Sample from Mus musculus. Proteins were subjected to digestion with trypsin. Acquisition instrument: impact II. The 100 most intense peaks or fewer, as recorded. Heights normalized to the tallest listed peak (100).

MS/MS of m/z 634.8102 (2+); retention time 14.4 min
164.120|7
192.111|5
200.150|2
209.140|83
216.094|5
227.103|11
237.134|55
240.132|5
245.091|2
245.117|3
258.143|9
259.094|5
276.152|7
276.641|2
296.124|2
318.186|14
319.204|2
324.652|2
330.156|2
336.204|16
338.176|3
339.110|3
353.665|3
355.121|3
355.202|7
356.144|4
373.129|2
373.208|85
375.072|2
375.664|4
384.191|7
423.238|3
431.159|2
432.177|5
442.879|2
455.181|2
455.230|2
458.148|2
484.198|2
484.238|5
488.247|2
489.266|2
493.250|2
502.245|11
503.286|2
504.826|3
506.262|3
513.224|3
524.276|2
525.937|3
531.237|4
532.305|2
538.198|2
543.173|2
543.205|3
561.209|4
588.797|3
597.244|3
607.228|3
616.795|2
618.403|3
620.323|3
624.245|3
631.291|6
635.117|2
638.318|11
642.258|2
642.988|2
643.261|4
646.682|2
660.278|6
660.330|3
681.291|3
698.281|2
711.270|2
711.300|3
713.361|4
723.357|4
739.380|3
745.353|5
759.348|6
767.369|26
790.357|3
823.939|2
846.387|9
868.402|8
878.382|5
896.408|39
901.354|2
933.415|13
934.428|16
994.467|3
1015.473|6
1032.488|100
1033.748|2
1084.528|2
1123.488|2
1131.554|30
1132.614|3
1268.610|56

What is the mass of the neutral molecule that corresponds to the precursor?
Neutral mass = 2 × (m/z − 1.00728) = 1267.606 Da.

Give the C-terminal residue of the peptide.
K (lysine).

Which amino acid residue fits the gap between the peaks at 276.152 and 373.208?
That is a gap of 97.056, so it matches proline (P) (residue mass 97.053).

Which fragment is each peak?
* 276.152 = y2+ +EK
* 373.208 = y3+ +P
* 502.245 = y4+ +E
* 631.291 = y5+ +E
* 846.387 = y7+ +TN
* 933.415 = y8+ +S
* 1032.488 = y9+ +V
* 1131.554 = y10+ +V
* 237.134 = b2+ +HV
* 336.204 = b3+ +V
* 423.238 = b4+ +S
* 524.276 = b5+ +T
* 638.318 = b6+ +N
* 767.369 = b7+ +E
* 384.191 = b7++
* 896.408 = b8+ +E
* 258.143 = y2-H2O+
* 355.202 = y3-H2O+
* 484.238 = y4-H2O+
* 1015.473 = y9-NH3+
* 318.186 = b3-H2O+
* 506.262 = b5-H2O+
* 620.323 = b6-H2O+
* 209.140 = a2+
* 1268.610 = p+
* 227.103 = EP internal
* 259.094 = EE internal
* 356.144 = EEP internal

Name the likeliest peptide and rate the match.
HVVSTNEEPEK
Assignment confidence: firm

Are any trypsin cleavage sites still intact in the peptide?
It has none.

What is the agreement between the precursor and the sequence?
Referenced to the computed m/z of 634.8095, the error is +1.1 ppm.

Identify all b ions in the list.
b2, b3, b4, b5, b6, b7 and b8.